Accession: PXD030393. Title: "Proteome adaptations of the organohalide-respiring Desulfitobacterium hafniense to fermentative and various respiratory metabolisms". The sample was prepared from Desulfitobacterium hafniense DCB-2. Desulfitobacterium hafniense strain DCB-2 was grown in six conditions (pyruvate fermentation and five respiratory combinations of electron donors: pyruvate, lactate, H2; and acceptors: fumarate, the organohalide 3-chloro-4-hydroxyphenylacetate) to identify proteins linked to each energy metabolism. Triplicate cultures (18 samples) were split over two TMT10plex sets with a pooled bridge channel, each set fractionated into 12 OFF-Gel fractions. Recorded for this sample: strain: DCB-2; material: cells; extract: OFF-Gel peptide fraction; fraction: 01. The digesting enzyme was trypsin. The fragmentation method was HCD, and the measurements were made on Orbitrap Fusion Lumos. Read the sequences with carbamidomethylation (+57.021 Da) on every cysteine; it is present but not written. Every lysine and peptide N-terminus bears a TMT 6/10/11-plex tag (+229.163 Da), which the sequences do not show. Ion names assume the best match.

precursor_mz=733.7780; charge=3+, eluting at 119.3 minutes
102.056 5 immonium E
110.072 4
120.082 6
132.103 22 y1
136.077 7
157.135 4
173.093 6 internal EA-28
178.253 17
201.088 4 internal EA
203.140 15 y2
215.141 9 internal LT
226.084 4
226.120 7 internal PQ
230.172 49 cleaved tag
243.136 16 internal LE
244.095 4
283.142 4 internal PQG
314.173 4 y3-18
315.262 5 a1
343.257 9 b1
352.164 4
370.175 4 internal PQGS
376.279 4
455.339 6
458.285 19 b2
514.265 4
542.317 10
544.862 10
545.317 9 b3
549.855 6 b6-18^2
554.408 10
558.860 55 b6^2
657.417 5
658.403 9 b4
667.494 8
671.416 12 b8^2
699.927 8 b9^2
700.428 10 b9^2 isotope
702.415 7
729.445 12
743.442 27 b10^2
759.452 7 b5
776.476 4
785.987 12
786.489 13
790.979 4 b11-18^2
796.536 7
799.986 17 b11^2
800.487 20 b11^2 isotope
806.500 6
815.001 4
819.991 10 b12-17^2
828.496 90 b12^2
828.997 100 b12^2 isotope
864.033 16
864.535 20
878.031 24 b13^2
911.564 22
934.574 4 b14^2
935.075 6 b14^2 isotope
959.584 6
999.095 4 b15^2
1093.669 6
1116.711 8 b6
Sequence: LDSLTKPQGSLGVLEAL
Posterior probability: 99%
Protein: Nicotinate-nucleotide--dimethylbenzimidazole phosphoribosyltransferase (cobT, B8G2F3); Organism: Desulfitobacterium hafniense; Measured neutral mass: 2198.312 Da; Residues the ladder does not order: P7-Q8